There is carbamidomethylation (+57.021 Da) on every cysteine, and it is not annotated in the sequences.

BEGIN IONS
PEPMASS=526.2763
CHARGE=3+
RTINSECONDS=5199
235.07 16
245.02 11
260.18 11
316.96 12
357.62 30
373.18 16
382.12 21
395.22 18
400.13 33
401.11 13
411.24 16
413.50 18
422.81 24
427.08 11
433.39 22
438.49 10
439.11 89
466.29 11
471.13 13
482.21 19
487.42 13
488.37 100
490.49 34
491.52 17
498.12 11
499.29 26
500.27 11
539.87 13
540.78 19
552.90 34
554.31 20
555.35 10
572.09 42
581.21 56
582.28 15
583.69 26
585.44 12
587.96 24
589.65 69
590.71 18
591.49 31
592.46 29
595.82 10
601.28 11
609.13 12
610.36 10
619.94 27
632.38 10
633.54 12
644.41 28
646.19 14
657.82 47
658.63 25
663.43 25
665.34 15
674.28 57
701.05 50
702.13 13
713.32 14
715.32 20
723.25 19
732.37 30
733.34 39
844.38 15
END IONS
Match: DFHVFSPDKPFKL
Certainty: almost certain
Modifications: none
Molecular formula: C77H109N17O19
Theoretical neutral mass: 1575.8086 Da
Intensity explained: 36%
Backbone bonds with an ion: 8 of 12
Protein match: Putative hydrolase C777.06c (SPCC777.06c, O74545)
Location: 158-170
Residues the ladder does not order: P7-D8, K9-F11, K12-L13
Labelled peaks: 488.37 [y12+++]; 439.11 [y11+++]; 589.65 [y10++]; 657.82 [y11++]; 733.34 [b6]; 400.13 [b3]; 499.29 [b4]; 422.81 [y7++]; 382.12 [b3-H2O]; 235.07 [a2]; 844.38 [y7]; 646.19 [b5]; 401.11 [b3 M+1]; 539.87 [y9++]; 500.27 [b4 M+1]; 260.18 [y2]; 466.29 [y8++]; 632.38 [y5]

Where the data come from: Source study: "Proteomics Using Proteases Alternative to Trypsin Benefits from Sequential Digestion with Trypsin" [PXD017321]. Organism: Schizosaccharomyces pombe OY26. Conditions of this sample: strain: oy26; material: whole cell lysate; extract: in-gel digest with AspN. Proteins were subjected to digestion with Asp-N. Instrument used: LTQ Orbitrap Elite. Fragmentation used: CID. Fragment m/z values are accurate only to about 0.5.